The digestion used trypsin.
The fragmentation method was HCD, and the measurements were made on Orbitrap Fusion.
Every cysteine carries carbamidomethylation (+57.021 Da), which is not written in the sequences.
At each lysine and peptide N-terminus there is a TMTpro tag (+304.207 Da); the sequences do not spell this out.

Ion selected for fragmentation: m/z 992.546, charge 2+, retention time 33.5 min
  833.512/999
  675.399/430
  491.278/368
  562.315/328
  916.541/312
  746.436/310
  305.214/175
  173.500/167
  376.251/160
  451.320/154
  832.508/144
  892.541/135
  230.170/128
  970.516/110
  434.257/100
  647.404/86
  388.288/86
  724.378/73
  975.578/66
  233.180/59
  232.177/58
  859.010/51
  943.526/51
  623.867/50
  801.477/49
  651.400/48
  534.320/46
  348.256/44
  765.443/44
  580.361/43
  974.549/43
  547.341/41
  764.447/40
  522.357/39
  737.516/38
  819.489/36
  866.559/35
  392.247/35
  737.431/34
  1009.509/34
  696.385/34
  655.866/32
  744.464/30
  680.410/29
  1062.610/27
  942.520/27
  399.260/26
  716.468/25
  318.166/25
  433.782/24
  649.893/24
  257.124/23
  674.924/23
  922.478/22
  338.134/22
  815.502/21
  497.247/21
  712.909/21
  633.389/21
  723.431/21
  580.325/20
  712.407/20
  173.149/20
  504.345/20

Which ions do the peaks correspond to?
{"451.320": "y1 +K", "580.361": "y2 +E", "651.400": "y3 +A", "765.443": "y4 +N", "975.578": "y6 +PI", "1062.610": "y7 +S", "392.247": "b1 +S", "580.325": "b3 +ST", "724.378": "b5 +GS", "922.478": "b7 +PT", "1009.509": "b8 +S", "633.389": "y3-H2O", "562.315": "b3-H2O", "696.385": "a5", "305.214": "tag ion"}

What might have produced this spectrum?
1. SSTGSPTSPINAEK | 0.99

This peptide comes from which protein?
Myosin light chain kinase, smooth muscle (Mylk, D3ZFU9), residues 1815 to 1828 (not unique: other genes encoding it, 1).

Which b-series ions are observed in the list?
b1, b3, b5, b7 and b8.

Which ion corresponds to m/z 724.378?
Ion: b5. m/z: 724.378. Corresponds to the first 5 residues (SSTGS), charge 1+.

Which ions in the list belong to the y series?
y1, y2, y3, y4, y6 and y7.